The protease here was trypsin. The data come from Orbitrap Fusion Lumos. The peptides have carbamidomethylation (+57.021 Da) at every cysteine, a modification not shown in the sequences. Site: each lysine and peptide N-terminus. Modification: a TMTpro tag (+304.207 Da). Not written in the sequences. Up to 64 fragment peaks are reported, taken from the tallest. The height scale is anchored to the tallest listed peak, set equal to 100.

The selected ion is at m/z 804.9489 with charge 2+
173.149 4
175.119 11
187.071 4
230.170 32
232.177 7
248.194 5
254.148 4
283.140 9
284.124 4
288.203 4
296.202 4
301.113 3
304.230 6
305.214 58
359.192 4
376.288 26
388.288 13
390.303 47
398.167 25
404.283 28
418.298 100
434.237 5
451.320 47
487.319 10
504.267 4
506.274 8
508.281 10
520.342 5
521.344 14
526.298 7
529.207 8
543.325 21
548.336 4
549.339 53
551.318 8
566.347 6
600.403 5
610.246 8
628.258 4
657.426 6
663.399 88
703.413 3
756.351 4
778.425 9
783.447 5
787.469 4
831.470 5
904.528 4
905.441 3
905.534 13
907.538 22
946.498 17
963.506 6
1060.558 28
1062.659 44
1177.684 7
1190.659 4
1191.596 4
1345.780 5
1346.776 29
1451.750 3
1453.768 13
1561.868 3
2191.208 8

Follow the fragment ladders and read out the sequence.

For the precursor at m/z 804.9489 in charge state 2+, the neutral mass is 1607.883 Da.

y ladder (C-terminus first), start = water + proton (19.018):
y1 451.320: +432.302 = K(+304.21)
y2 566.347: +115.027 = D
y3 663.399: +97.052 = P
y4 778.425: +115.026 = D
y6 963.506: +185.081 = possibly A + N, or G + Q
y7 1060.558: +97.052 = P
y8 1191.596: +131.038 = M
What is left from the last y ion to MH+: 417.29 = L/I with the terminal +304.21

Stepping through the b ions from the N-terminus, beginning from a proton (1.007):
b1 418.298: +417.291 = L/I with the terminal +304.21
b2 549.339: +131.041 = M
b4 703.413: +154.074 = possibly G + P
b5 831.470: +128.057 = Q
b6 946.498: +115.028 = D
Spacing between the final b ion and MH+ minus water: 644.38 = a gap, not read here

From b 703.413, y 963.506 and the neutral mass: 57.02 = G

The spectrum is assigned to LMPGQDPDK, calculated mass 1607.884 Da. The ladders do not distinguish L from I.

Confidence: 0.99
Fragment matches: 283.14 -> int PGQ | 301.11 -> int GQD | 305.21 -> tag ion | 390.30 -> a1+ | 398.17 -> int PGQD | 418.30 -> b1+ | 451.32 -> y1+ | 521.34 -> a2+ | 548.34 -> y2-H2O+ | 549.34 -> b2+ | 566.35 -> y2+ | 610.25 -> int PGQDPD | 663.40 -> y3+ | 703.41 -> b4+ | 778.43 -> y4+ | 831.47 -> b5+ | 946.50 -> b6+ | 963.51 -> y6+ | 1060.56 -> y7+ | 1191.60 -> y8+
Probable second peptide in the scan: VM[+15.9949]LGETNPADSKPGTIR [z=3] - 175.12 -> y1+ | 288.20 -> y2+ | 543.33 -> y5+ | 551.32 -> b2+ | 1062.66 -> y7+ | 1177.68 -> y8+ | 1345.78 -> y10+